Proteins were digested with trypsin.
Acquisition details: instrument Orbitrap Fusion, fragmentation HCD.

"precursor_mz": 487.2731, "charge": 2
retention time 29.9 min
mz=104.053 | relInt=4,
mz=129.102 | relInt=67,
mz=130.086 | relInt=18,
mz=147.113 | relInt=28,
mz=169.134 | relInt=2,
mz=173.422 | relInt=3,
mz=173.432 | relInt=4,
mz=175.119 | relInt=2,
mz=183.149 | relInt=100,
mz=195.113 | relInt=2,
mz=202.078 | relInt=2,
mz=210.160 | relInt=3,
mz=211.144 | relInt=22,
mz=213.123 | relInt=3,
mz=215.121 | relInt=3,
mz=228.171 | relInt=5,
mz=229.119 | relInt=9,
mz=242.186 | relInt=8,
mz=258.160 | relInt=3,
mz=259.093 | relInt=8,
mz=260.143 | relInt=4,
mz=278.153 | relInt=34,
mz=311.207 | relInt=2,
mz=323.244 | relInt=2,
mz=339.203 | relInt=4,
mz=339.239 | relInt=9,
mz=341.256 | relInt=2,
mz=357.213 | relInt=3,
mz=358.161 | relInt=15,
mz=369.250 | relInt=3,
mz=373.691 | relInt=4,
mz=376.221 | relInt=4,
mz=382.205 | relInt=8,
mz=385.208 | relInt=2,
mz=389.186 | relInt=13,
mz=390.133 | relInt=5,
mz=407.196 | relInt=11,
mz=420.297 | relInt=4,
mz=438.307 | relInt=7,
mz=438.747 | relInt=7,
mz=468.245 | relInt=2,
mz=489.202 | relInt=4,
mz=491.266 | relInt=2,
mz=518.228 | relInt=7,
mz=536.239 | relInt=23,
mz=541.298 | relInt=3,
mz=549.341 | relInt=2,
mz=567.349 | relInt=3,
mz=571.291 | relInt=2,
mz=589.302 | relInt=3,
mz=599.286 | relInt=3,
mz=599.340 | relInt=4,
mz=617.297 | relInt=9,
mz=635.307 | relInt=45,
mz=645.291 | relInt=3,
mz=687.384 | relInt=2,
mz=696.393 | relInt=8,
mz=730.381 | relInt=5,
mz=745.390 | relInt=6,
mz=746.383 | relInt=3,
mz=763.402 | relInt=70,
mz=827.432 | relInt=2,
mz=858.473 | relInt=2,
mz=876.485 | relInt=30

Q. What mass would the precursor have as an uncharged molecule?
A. 972.532 Da, i.e. (m/z − 1.00728) × 2.

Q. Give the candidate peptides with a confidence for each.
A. PLKVEEMK
Match confidence: firm

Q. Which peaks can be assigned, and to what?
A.
104.053	M immonium
129.102	y1-H2O
130.086	y1-NH3
147.113	y1
183.149	a2
211.144	b2
228.171	int KV
229.119	int VE
242.186	int LK
259.093	int EE
260.143	y2-H2O
278.153	y2
339.203	int KVE-H2O
339.239	b3
341.256	int LKV
357.213	int KVE
358.161	int VEE
373.691	y6-NH3++
382.205	y6++
389.186	y3-H2O
390.133	int EEM
407.196	y3
420.297	b4-H2O
438.307	b4
438.747	y7++
489.202	int VEEM
518.228	y4-H2O
536.239	y4
549.341	b5-H2O
567.349	b5
617.297	y5-H2O
635.307	y5
696.393	b6
745.390	y6-H2O
763.402	y6
827.432	b7
858.473	y7-H2O
876.485	y7

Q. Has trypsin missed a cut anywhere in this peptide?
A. n = 1; after K3.

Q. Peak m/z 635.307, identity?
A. The ion y5 gives the peak at m/z 635.307; it corresponds to the last 5 residues (VEEMK), charge 1+.

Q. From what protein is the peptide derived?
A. Calcium-transporting ATPase (atp2a1l, A0A1S3NFL1, Salmo salar), residues 567 to 574.

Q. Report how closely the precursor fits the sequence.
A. Error +0.2 ppm vs. calculated m/z 487.2730.